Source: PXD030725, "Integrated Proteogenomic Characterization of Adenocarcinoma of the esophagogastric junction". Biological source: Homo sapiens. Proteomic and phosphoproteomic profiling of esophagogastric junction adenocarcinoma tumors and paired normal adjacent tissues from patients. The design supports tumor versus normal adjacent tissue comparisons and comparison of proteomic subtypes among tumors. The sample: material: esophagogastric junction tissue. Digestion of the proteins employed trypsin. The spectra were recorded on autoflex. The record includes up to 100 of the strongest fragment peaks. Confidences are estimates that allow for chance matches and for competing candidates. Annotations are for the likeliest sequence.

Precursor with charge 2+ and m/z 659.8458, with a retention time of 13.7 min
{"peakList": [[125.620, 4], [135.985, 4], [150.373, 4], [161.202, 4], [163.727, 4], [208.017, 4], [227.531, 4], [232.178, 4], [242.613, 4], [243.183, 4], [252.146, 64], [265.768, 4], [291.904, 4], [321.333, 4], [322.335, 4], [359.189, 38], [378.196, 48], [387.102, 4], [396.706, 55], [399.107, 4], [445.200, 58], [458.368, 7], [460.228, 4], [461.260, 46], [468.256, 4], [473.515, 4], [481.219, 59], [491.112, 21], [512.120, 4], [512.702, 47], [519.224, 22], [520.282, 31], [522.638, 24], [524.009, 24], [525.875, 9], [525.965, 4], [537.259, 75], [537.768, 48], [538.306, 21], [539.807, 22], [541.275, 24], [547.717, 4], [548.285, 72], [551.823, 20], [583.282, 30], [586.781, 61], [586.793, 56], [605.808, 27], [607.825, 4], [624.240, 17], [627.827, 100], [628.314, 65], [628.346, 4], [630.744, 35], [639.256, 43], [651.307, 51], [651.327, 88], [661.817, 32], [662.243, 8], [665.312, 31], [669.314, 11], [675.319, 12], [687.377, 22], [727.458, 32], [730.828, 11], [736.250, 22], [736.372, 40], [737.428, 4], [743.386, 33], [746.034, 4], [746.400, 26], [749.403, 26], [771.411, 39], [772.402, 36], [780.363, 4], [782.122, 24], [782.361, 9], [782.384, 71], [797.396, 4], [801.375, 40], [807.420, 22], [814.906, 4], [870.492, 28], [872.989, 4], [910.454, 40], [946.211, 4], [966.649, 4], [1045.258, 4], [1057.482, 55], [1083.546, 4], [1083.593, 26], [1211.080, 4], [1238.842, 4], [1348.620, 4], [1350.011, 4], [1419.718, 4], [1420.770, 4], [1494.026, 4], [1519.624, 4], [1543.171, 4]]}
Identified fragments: y6 (771.411), y7 (870.492), b4 (548.285), b6 (782.384), b7 (910.454), b8 2+ (537.259), b9 2+ (586.793), y4-NH3 (520.282), b5-NH3 (628.314), prec-NH3 2+ (651.327)
Putative IDs:
1) RYEVPHQYVK (prob. 95%)
Cleavages seen: 6 of 9
Species: Homo sapiens
Neutral mass: 1317.677 Da